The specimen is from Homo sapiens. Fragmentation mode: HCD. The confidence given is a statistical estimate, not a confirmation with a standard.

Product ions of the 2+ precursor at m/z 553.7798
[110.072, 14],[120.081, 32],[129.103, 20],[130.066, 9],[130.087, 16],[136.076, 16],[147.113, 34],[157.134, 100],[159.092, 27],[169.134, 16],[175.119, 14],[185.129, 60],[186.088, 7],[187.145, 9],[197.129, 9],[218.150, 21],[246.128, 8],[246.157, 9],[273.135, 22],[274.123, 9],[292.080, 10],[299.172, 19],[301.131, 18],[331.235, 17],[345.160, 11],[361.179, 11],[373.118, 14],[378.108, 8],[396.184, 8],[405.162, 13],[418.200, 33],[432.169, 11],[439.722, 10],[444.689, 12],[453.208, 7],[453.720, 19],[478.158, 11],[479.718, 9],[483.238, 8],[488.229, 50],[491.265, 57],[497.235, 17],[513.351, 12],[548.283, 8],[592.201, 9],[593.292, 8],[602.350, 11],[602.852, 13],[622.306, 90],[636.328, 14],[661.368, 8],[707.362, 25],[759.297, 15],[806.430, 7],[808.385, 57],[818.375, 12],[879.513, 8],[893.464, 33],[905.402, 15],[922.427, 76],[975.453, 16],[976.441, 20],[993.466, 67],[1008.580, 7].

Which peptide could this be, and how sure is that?
LANWMC[+57.0215]LAK
How sure: confident
Lower-ranked matches: none found

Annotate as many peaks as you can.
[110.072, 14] ?,[120.081, 32] ?,[129.103, 20] y1-H2O,[130.066, 9] ?,[130.087, 16] y1-NH3,[136.076, 16] ?,[147.113, 34] y1,[157.134, 100] a2,[159.092, 27] imm. W,[169.134, 16] ?,[175.119, 14] ?,[185.129, 60] b2,[186.088, 7] int AN,[187.145, 9] ?,[197.129, 9] ?,[218.150, 21] y2,[246.128, 8] int C[+57.0215]L-CO,[246.157, 9] ?,[273.135, 22] int NW-CO,[274.123, 9] int C[+57.0215]L,[292.080, 10] int MC[+57.0215],[299.172, 19] b3,[301.131, 18] int NW,[331.235, 17] y3,[345.160, 11] int C[+57.0215]LA,[361.179, 11] ?,[373.118, 14] ?,[378.108, 8] ?,[396.184, 8] y6-NH3++,[405.162, 13] int MC[+57.0215]L,[418.200, 33] ?,[432.169, 11] int NWM,[439.722, 10] ?,[444.689, 12] ?,[453.208, 7] y7-NH3++,[453.720, 19] ?,[478.158, 11] int WMC[+57.0215],[479.718, 9] ?,[483.238, 8] ?,[488.229, 50] ?,[491.265, 57] y4,[497.235, 17] y8++,[513.351, 12] ?,[548.283, 8] ?,[592.201, 9] int NWMC[+57.0215],[593.292, 8] ?,[602.350, 11] ?,[602.852, 13] ?,[622.306, 90] y5,[636.328, 14] ?,[661.368, 8] ?,[707.362, 25] ?,[759.297, 15] b6-NH3,[806.430, 7] ?,[808.385, 57] y6,[818.375, 12] ?,[879.513, 8] ?,[893.464, 33] ?,[905.402, 15] y7-NH3,[922.427, 76] y7,[975.453, 16] ?,[976.441, 20] y8-NH3,[993.466, 67] y8,[1008.580, 7] ?.

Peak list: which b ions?
b2 and b3.

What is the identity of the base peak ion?
The ion observed at m/z 157.134 is a2. It represents the first 2 residues (LA), charge 1+, minus CO.

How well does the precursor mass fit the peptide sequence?
Calculated m/z: 553.7779; error: +3.4 ppm.

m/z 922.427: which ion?
The identity of the m/z 922.427 peak is y7: the last 7 residues (NWMCLAK), charge 1+.